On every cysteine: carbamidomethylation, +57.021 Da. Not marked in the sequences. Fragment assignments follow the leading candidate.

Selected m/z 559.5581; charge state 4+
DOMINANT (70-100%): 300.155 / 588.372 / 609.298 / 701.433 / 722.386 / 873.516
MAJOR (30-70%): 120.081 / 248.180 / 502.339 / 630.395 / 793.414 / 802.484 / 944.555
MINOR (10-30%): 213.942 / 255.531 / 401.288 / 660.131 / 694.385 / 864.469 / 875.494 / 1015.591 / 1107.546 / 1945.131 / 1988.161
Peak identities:
  401.288 y_3
  502.339 y_4
  630.395 y_5
  701.433 y_6
  802.484 y_7
  873.516 y_8
  944.555 y_9
  1015.591 y_10
  609.298 b_6
  722.386 b_7
  793.414 b_8
  864.469 b_9
  1107.546 b_11
  300.155 internal ALD
Peptide candidates:
  AHTALDLAAQDLAAATAQTLLR, confident
PTMs: none | Formula: C96H163N29O32 | Mass error: +0.6 ppm | Bond coverage: 13 of 21 | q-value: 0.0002 | Neutral mass: 2234.203 Da | Stretches of unproven order: A1-D6, Q10-D11, L20-R22

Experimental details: Species in the dataset: Spodoptera frugiperda and Trichoplusia ni. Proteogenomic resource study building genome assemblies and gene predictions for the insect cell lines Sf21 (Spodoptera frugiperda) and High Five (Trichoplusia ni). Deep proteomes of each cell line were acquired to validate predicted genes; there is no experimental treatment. Experimental condition: strain: High Five; material: cells; extract: tryptic peptides, high pH reversed-phase prefractionated; method: MaxQuant Andromeda peak list, HCD FTMS. Protein cleavage by trypsin. Multiply charged fragments may be listed at their singly charged m/z, since the data were charge-deconvoluted.